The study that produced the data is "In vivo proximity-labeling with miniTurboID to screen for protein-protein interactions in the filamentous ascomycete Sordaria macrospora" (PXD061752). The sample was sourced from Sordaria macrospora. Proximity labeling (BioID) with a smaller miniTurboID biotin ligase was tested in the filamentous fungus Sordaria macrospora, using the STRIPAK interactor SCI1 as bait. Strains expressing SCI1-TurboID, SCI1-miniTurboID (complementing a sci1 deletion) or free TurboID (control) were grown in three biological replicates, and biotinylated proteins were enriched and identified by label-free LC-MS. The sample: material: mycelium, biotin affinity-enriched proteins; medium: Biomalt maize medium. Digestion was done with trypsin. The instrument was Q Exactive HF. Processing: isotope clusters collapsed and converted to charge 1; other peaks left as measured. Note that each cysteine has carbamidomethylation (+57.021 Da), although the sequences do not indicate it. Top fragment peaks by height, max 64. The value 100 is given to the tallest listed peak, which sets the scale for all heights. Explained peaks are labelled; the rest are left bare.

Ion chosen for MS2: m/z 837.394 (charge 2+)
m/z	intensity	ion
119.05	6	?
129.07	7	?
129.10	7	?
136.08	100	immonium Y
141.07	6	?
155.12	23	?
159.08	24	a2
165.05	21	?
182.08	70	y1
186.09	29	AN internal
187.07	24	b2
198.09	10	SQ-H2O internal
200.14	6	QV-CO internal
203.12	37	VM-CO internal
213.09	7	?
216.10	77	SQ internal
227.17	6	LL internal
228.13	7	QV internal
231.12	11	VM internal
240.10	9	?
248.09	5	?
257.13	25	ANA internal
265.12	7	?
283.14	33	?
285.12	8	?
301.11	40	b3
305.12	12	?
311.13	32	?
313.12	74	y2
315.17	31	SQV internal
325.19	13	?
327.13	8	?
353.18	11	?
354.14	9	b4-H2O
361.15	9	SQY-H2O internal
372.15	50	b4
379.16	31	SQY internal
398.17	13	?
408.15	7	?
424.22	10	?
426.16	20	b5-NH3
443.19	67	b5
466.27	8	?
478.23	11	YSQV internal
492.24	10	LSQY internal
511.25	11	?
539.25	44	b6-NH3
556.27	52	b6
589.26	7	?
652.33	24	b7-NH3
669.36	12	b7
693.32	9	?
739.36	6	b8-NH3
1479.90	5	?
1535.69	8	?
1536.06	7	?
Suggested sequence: DANAALLSQYSQVMY
P(correct): 99%
Other possibilities: none
Calculated monoisotopic mass: 1672.7767 Da
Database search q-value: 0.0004
Protein: Uncharacterized protein (SMACR_05559, A0A8S8ZTV1)
Location: 105-119
Precursor neutral mass: 1672.773 Da
Order not fixed by the main ion series: D1-A2, S8-V13